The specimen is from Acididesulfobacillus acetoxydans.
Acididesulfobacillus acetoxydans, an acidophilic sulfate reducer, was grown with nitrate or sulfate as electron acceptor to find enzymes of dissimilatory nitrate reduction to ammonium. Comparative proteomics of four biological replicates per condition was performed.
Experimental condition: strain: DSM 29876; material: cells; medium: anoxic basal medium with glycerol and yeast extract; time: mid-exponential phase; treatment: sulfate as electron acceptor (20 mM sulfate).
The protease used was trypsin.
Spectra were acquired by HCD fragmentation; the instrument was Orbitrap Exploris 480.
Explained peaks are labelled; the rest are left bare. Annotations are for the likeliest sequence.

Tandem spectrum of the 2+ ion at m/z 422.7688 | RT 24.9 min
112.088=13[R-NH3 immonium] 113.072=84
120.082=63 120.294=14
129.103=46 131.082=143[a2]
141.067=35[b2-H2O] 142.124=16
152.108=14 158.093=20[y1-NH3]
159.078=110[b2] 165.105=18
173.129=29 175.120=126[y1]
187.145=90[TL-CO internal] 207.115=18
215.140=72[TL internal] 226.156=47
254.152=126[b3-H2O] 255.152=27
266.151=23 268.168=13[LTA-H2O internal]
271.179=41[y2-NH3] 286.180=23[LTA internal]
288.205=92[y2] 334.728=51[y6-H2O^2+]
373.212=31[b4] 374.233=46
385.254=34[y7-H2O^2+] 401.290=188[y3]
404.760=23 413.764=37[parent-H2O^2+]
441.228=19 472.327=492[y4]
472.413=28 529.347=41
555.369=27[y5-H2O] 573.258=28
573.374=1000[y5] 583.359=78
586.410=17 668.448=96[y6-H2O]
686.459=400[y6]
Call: GTLTALLR - high
Mods: none; Monoisotopic mass: 843.5178 Da; Mass error: +6.2 ppm; Intensity explained: 83%; Bonds covered: 6 of 7